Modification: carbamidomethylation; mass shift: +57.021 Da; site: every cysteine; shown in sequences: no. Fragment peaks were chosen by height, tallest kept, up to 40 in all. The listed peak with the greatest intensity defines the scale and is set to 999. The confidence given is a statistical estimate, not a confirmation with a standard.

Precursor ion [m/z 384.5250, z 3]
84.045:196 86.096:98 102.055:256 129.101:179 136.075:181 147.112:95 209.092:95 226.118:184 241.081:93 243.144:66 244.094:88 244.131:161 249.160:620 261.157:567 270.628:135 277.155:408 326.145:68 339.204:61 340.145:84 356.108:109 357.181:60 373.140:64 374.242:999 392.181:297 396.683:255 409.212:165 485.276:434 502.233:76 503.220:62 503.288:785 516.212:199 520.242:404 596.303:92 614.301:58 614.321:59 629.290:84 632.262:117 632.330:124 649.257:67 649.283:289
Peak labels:
y3: 374.24
y4: 503.29
a2: 249.16
y2: 261.16
y4-H2O: 485.28
b2: 277.16
b4: 520.24
b3: 392.18
b5: 649.28
E immonium: 102.06
E-H2O immonium: 84.05
Y immonium: 136.08
y1-H2O: 129.10
y2-NH3: 244.13
y5: 632.33
b5-NH3: 632.26
L/I immonium: 86.10
y1: 147.11
internal DQ: 244.09
b4-H2O: 502.23
y4-H2O++: 243.14
internal DQE: 373.14
b4-NH3: 503.22
y5-H2O: 614.32
Call: YIDQEELNK
Match confidence: firm
Other contenders: none
PTMs: none
Elemental formula: C50H78N12O19
Theoretical neutral mass: 1150.5506 Da
Bond coverage: 7 of 8
Precursor neutral mass: 1150.553 Da
Residues the ladder does not order: Y1-I2

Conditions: Derived from Homo sapiens. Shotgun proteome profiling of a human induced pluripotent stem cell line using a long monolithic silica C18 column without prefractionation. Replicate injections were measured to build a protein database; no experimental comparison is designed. Tryptic peptides from 4 µg cell lysate, injected onto 2 m monolithic silica C18 capillary column (100 µm i.d.), 8 h gradient at 500 nL/min, TripleTOF 5600. Recorded for this sample: material: induced pluripotent stem cells; strain: 32R1-P32. Digestion enzyme: trypsin. Tandem mass spectra were obtained on TripleTOF 5600.